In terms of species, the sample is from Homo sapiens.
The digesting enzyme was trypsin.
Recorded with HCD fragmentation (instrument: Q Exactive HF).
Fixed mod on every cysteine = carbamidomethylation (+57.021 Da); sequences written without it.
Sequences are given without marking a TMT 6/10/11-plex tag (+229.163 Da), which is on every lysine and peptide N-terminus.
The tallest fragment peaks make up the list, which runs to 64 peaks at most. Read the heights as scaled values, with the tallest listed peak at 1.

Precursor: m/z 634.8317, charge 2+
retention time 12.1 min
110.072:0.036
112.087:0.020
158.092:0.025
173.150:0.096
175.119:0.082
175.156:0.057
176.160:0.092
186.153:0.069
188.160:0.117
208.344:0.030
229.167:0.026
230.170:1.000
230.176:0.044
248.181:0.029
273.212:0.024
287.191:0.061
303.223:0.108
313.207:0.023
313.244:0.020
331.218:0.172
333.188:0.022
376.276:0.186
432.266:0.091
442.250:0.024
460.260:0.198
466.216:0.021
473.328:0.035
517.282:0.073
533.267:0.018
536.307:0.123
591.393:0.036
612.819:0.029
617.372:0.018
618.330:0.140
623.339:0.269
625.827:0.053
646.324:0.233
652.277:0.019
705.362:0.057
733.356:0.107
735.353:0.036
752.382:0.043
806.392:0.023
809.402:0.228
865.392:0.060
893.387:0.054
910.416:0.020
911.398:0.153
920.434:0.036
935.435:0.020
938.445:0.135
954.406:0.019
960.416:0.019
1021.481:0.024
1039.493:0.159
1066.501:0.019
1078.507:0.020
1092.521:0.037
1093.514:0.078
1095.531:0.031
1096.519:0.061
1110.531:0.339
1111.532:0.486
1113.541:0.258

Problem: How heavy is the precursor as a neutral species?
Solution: 1267.649 Da. Working: subtract the proton mass 1.00728 from the m/z, then multiply by 2.

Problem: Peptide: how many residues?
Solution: Its length is 7 residues.

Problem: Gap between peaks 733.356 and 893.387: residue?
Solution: A difference of 160.031 is observed; it matches cysteine (C) with carbamidomethylation, residue mass 160.031.

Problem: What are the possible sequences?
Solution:
1) TEGESCK (very strong, 99%)

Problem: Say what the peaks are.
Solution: 230.17 [cleaved tag] | 303.22 [a1+] | 331.22 [b1+] | 376.28 [y1+] | 432.27 [a2+] | 442.25 [b2-H2O+] | 460.26 [b2+] | 517.28 [b3+] | 536.31 [y2+] | 618.33 [a4+] | 623.34 [y3+] | 625.83 [p-H2O++] | 646.32 [b4+] | 705.36 [a5+] | 733.36 [b5+] | 735.35 [y4-NH3+] | 752.38 [y4+] | 809.40 [y5+] | 865.39 [a6+] | 893.39 [b6+] | 920.43 [y6-H2O+] | 938.45 [y6+]

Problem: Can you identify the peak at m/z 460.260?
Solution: m/z 460.260, ion b2+, the first 2 residues (TE), charge 1+.

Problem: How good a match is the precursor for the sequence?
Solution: Taking 634.8315 as the calculated m/z, the error equals +0.4 ppm.

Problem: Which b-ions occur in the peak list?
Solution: b1, b2, b3, b4, b5 and b6.